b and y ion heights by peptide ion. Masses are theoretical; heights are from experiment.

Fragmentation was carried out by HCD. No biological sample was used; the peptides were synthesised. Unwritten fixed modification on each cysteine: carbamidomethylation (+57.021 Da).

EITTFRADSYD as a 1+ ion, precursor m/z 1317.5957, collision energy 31
445.2293, 4 (b4); 726.3053, 6 (y6); 748.3988, 22 (b6); 819.4359, 9 (b7); 873.3737, 5 (y7); 934.4629, 100 (b8)
1021.4949, 13 (b9); 1075.4691, 3 (y9); 1184.5582, 30 (b10); 1188.5531, 22 (y10)

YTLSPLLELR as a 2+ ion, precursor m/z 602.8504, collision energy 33
175.1190, 8 (y1); 265.1183, 48 (b2); 288.2030, 18 (y2); 370.7369, 39 (y6^2); 378.2024, 3 (b3); 414.2529, 7 (y7^2)
417.2456, 7 (y3); 465.2344, 7 (b4); 530.3297, 12 (y4); 643.4138, 8 (y5); 740.4665, 100 (y6); 827.4985, 62 (y7)
940.5826, 56 (y8); 1041.6302, 11 (y9)

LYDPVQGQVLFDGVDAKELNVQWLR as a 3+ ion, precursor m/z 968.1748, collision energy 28
175.1190, 15 (y1); 277.1547, 22 (b2); 288.2030, 5 (y2); 392.1816, 38 (b3); 474.2823, 10 (y3); 489.2344, 8 (b4)
588.3028, 11 (b5); 593.3406, 5 (y9^2); 602.3409, 14 (y4); 628.8591, 10 (y10^2); 686.3726, 9 (y11^2); 701.4093, 10 (y5)
716.3614, 11 (b6); 764.4175, 21 (y13^2); 773.3828, 4 (b7); 815.4523, 20 (y6); 821.9310, 11 (y14^2); 895.4652, 30 (y15^2)
901.4414, 2 (b8); 928.5363, 20 (y7); 952.0073, 43 (y16^2); 1000.5098, 5 (b9); 1001.5414, 34 (y17^2); 1057.5789, 38 (y8)
1065.5708, 12 (y18^2); 1094.0814, 100 (y19^2); 1113.5939, 2 (b10); 1151.0917, 8 (b21^2); 1158.1107, 54 (y20^2); 1185.6738, 14 (y9)
1207.6450, 15 (y21^2); 1256.1714, 59 (y22^2); 1313.6848, 24 (y23^2); 1371.7379, 18 (y11); 1395.2164, 5 (y24^2); 1470.8064, 1 (y12)
1527.8278, 19 (y13); 1642.8547, 11 (y14); 1903.0072, 5 (y16)

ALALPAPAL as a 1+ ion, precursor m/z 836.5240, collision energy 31
185.1284, 12 (b2); 256.1656, 58 (b3); 300.1918, 100 (y3); 369.2496, 10 (b4); 371.2289, 6 (y4); 466.3024, 4 (b5)
468.2816, 50 (y5); 537.3395, 6 (b6); 581.3657, 5 (y6)

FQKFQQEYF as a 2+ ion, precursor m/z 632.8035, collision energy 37
166.0863, 83 (y1); 276.1343, 100 (b2); 329.1496, 54 (y2); 340.1818, 6 (b5^2); 468.7323, 2 (b7^2); 551.2977, 32 (b4)
679.3562, 21 (b5); 807.4148, 15 (b6); 936.4574, 13 (b7); 989.4727, 8 (y7)

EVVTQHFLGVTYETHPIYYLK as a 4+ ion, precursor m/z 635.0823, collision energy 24
147.1128, 4 (y1); 229.1183, 14 (b2); 260.1969, 1 (y2); 423.2602, 1 (y3); 467.2633, 1 (y7^2); 476.5784, 10 (y11^3)
506.2665, 1 (b9^2); 509.6012, 1 (y12^3); 517.7871, 6 (y8^2); 582.3084, 9 (y9^2); 586.3235, 1 (y4); 661.0121, 20 (y16^3)
663.8401, 23 (y10^2); 703.6983, 10 (y17^3); 714.3639, 62 (y11^2); 737.3809, 100 (y18^3); 763.8981, 7 (y12^2); 770.4037, 72 (y19^3)
792.4089, 57 (y13^2); 796.4603, 14 (y6); 803.4265, 3 (y20^3); 848.9509, 9 (y14^2); 922.4851, 6 (y15^2); 933.5193, 3 (y7)
991.0145, 7 (y16^2); 1034.5669, 3 (y8); 1163.6095, 1 (y9)

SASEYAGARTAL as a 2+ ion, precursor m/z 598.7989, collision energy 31
132.1019, 3 (y1); 159.0764, 28 (b2); 203.1390, 2 (y2); 246.1084, 13 (b3); 375.1510, 7 (b4); 411.7271, 3 (y8^2)
460.2878, 8 (y4); 531.3250, 8 (y5); 538.2144, 3 (b5); 588.3464, 85 (y6); 659.3835, 100 (y7); 822.4468, 89 (y8)
893.4112, 3 (b9); 951.4894, 21 (y9); 994.4589, 3 (b10); 1038.5215, 35 (y10); 1065.4960, 2 (b11)

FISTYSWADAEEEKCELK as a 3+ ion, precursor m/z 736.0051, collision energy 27
147.1128, 4 (y1); 260.1969, 6 (y2); 261.1598, 24 (b2); 348.1918, 4 (b3); 549.2701, 4 (y4); 568.2686, 2 (y9^2)
625.7821, 2 (y10^2); 661.3007, 6 (y11^2); 677.3651, 3 (y5); 754.3403, 9 (y12^2); 797.8563, 22 (y13^2); 806.4077, 2 (y6)
879.3880, 18 (y14^2); 929.9118, 11 (y15^2); 935.4503, 4 (y7); 973.4279, 100 (y16^2); 1029.9698, 5 (y17^2); 1064.4928, 4 (y8)
1135.5299, 6 (y9); 1250.5569, 7 (y10); 1321.5940, 9 (y11); 1507.6733, 2 (y12); 1594.7053, 2 (y13)